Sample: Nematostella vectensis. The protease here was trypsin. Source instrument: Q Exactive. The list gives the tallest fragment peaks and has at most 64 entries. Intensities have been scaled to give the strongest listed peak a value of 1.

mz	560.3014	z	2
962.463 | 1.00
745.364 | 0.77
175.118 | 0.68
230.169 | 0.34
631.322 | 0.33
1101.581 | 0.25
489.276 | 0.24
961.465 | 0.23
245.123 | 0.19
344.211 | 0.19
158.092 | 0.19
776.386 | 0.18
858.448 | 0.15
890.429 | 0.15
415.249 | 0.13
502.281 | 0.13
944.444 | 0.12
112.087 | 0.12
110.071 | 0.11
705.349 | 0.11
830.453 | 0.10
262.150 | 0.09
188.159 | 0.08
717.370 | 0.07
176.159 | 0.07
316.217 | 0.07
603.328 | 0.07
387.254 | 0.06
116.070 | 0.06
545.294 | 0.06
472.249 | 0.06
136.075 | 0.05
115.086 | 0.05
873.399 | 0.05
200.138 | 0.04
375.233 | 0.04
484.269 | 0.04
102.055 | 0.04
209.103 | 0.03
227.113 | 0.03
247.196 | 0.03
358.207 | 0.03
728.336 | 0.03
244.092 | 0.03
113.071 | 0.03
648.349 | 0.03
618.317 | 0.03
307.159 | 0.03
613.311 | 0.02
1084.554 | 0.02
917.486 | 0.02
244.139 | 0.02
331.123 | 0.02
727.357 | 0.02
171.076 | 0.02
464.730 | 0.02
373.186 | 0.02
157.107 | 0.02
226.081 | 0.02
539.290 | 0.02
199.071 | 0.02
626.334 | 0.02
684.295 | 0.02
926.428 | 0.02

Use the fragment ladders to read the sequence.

Precursor neutral mass is 1118.588 Da (m/z 560.3014, charge state 2+).

The y series is read from the C-terminus and starts from water plus a proton (19.018):
y1 175.118: +156.100 = R
y2 262.150: +87.032 = S
y3 375.233: +113.083 = L/I
y4 489.276: +114.043 = N
y5 618.317: +129.041 = E
y6 705.349: +87.032 = S
y7 776.386: +71.037 = A
Final y -> MH+: 343.21 = N with the terminal +229.16

b series, N-terminal residue first, counted from a proton (1.007):
b1 344.211: +343.204 = N with the terminal +229.16
b2 415.249: +71.038 = A
b3 502.281: +87.032 = S
b4 631.322: +129.041 = E
b5 745.364: +114.042 = N
b6 858.448: +113.084 = L/I
Last b -> MH+ - H2O (whole peptide): 243.14 = a gap consistent with R + S

The peptide (+229.16)-NASENISR is the match, with a theoretical mass of 1118.588 Da. The steps do not tell L from I, so the letters chosen there are not shown by the ladders.

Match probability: 99%
Fragment matches:
ion	m/z
b5	745.364
y1	175.118
cleaved tag	230.169
b4	631.322
y4	489.276
y2-NH3	245.123
b1	344.211
y1-NH3	158.092
y7	776.386
b6	858.448
b2	415.249
b3	502.281
imm(R-NH3)	112.087
y6	705.349
a6	830.453
y2	262.150
a5	717.370
a1	316.217
a4	603.328
a2	387.254
y4-NH3	472.249
y3	375.233
b3-H2O	484.269
imm(E)	102.055
y3-NH3	358.207
b5-NH3	728.336
internal EN	244.092
y5	618.317
b4-H2O	613.311
y2-H2O	244.139
internal SEN	331.123
b5-H2O	727.357
y1-H2O	157.107
internal EN-H2O	226.081